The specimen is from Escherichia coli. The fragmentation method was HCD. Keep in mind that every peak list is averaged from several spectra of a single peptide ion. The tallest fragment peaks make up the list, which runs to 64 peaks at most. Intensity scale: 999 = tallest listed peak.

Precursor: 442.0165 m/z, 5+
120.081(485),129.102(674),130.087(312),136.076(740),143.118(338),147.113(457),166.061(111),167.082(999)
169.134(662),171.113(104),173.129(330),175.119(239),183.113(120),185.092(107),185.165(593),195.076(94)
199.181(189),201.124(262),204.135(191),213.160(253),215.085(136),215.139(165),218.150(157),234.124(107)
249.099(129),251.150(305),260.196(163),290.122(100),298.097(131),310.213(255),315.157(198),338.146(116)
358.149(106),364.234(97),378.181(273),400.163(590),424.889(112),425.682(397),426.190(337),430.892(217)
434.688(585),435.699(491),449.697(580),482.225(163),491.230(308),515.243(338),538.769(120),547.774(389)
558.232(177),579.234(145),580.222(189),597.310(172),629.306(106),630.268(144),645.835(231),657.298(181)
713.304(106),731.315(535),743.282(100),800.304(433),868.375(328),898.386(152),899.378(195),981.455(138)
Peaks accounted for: 147.11 = y1; 218.15 = y2; 378.18 = y3; 515.24 = y4; 630.27 = y5; 731.32 = y6; 868.38 = y7; 434.69 = y7(2+); 981.46 = y8; 491.23 = y8(2+); 547.77 = y9(2+); 597.31 = y10(2+); 645.84 = y11(2+); 430.89 = y11(3+); 129.10 = y1-H2O; 130.09 = y1-NH3; 201.12 = y2-NH3; 713.30 = y6-H2O; 425.68 = y7-H2O(2+); 482.23 = y8-H2O(2+); 538.77 = y9-H2O(2+); 579.23 = b5-H2O; 580.22 = b5-NH3; 743.28 = b6-NH3; 800.30 = b7-NH3; 400.16 = b7-H2O(2+); 898.39 = b8-H2O; 899.38 = b8-NH3; 449.70 = b8-H2O(2+); 185.17 = int VI-CO; 213.16 = int VI; 251.15 = int LH; 298.10 = int HC[Carbamidomethyl]; 310.21 = int PVI; 338.15 = int AEH; 358.15 = int HYG; 364.23 = int ILH; 136.08 = immonium Y; 426.19 = y7-H2O(2+) M+1
Top hit: QMAEHYGVPVILHTDHC[Carbamidomethyl]AK - very strong
Formula: C96H148N28O28S2
Protein match: Fructose-bisphosphate aldolase class 2 (fbaA, P0AB71)
Taxon: Escherichia coli
Order taken from the database: Q1-V8